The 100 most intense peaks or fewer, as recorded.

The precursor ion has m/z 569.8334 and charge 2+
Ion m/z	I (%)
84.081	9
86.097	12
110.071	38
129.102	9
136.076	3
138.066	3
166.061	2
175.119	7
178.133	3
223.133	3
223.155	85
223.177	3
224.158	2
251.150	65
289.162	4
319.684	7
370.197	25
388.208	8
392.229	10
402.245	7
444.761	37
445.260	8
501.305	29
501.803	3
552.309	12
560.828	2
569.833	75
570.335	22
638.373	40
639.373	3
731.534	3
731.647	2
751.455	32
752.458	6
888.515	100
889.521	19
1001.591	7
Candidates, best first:
1. HIHLHVLGGR 90%
2. HLHIHVLGGR 5%
The sequence fits with Ile and with Leu.
PTMs: none
Calculated monoisotopic mass: 1137.6519 Da
Mass error: +0.3 ppm
Backbone bonds with an ion: 8 of 9
Measured neutral mass: 1137.652 Da
Termini: one end was not made by the enzyme
Residues the ladder does not order: none
What each peak is for the first candidate: 175.119 (y1), 289.162 (y3), 402.245 (y4), 638.373 (y6), 751.455 (y7), 888.515 (y8), 444.761 (y8^2), 1001.591 (y9), 251.150 (b2), 388.208 (b3), 319.684 (b5^2), 370.197 (b3-H2O), 223.155 (a2), 560.828 (p-H2O^2), 569.833 (p^2), 86.097 (imm L/I), 110.071 (imm H), 224.158 (a2 13C), 445.260 (y8^2 13C), 570.335 (p^2 13C), 639.373 (y6 13C), 752.458 (y7 13C), 889.521 (y8 13C)

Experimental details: The specimen is from Mus musculus. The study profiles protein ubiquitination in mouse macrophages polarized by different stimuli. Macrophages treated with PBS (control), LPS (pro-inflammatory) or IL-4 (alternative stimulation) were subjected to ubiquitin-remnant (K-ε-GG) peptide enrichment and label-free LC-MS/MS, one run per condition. Recorded for this sample: material: macrophages; treatment: interleukin-4; extract: K-ε-GG ubiquitin remnant peptide enrichment. Proteolytic enzyme: trypsin. The fragmentation method was HCD, and the measurements were made on Q Exactive.